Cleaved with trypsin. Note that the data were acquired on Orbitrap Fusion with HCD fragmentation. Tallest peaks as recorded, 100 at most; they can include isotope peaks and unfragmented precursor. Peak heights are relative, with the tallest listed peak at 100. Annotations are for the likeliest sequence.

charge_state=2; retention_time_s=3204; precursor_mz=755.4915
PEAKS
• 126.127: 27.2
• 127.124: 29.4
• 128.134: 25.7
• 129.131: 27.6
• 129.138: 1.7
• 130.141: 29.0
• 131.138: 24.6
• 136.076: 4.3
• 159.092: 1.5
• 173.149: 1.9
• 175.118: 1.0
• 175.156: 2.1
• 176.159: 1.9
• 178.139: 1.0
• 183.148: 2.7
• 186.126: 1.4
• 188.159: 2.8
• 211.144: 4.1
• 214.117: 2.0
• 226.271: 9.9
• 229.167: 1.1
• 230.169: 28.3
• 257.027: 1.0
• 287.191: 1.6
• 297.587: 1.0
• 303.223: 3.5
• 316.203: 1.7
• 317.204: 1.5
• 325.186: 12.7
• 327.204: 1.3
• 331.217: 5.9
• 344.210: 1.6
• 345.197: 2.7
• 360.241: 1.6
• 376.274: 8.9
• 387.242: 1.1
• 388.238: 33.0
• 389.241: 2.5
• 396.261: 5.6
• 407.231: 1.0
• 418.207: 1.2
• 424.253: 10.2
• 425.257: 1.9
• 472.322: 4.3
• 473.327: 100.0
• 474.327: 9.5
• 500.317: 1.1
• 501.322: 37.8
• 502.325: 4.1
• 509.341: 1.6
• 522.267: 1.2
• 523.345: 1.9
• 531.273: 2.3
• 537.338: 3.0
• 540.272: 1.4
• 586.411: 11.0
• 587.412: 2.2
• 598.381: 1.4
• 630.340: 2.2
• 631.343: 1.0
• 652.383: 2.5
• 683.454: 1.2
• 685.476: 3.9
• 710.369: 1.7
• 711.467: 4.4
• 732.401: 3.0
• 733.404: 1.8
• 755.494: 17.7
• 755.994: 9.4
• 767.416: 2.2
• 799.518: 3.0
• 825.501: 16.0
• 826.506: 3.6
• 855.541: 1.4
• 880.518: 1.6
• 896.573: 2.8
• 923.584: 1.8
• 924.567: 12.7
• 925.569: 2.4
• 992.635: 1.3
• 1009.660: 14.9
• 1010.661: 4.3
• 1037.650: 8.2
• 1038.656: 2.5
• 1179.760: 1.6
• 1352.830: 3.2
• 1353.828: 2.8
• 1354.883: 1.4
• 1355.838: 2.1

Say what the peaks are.
376.274 [y1 +K(+229.16)], 473.327 [y2 +P], 586.411 [y3 +L], 685.476 [y4 +V], 799.518 [y5 +N], 1009.660 [y7 +PL], 1179.760 [y9 +GI], 331.217 [b1 +(+229.16)-T], 388.238 [b2 +G], 501.322 [b3 +I], 598.381 [b4 +P], 825.501 [b6 +LN], 924.567 [b7 +V], 1037.650 [b8 +L], 992.635 [y7-NH3], 303.223 [a1], 360.241 [a2], 896.573 [a7], 755.494 [parent^2], 183.148 [int IP-CO], 211.144 [int IP], 214.117 [int NV], 325.186 [int PLN], 327.204 [int LNV], 424.253 [int PLNV], 537.338 [int PLNVL], 230.169 [intact tag], 126.127 [reporter], 127.124 [reporter], 128.134 [reporter], 129.131 [reporter], 129.138 [reporter], 130.141 [reporter], 131.138 [reporter], 389.241 [b2 M+1], 425.257 [int PLNV M+1], 474.327 [y2 M+1], 502.325 [b3 M+1], 587.412 [y3 M+1], 755.994 [parent^2 M+1], 826.506 [b6 M+1], 925.569 [b7 M+1], 1010.661 [y7 M+1], 1038.656 [b8 M+1]

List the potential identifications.
(+229.16)-TGIPLNVLPK(+229.16)
Confidence: confident